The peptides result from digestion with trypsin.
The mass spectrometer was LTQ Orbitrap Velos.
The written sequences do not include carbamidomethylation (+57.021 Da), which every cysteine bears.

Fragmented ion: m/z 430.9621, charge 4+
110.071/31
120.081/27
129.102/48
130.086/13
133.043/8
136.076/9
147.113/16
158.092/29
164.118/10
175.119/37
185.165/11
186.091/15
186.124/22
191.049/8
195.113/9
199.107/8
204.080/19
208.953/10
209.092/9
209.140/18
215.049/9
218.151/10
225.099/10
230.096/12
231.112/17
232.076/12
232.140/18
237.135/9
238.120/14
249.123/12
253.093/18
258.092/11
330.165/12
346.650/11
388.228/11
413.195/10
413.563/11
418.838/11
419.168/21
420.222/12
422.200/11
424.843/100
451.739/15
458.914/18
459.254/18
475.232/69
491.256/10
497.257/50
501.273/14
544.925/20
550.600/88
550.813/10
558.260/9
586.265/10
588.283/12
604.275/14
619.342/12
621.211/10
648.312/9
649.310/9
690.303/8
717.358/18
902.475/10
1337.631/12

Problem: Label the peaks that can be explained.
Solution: 147.113 [y1], 218.151 [y2], 475.232 [y4], 238.120 [y4++], 604.275 [y5], 717.358 [y6], 902.475 [y8], 451.739 [y8++], 501.273 [y9++], 550.813 [y10++], 619.342 [y11++], 458.914 [y12+++], 497.257 [y13+++], 550.600 [y14+++], 232.076 [b2], 621.211 [b5], 129.102 [y1-H2O], 130.086 [y1-NH3], 586.265 [y5-H2O], 204.080 [a2], 110.071 [imm(H)], 133.043 [imm(C(cam))]

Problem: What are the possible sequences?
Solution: ACDHHVVGKLEPCAK
Confidence in the match: firm, 99%
Next best: none in contention

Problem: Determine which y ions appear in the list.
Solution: y1, y2, y4, y5, y6, y8, y9, y10, y11, y12, y13 and y14.

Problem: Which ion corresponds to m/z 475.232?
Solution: Ion: y4. m/z: 475.232. Corresponds to the last 4 residues (PCAK), charge 1+.

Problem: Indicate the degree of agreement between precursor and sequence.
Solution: The computed m/z is 430.9619; the error is therefore +0.5 ppm.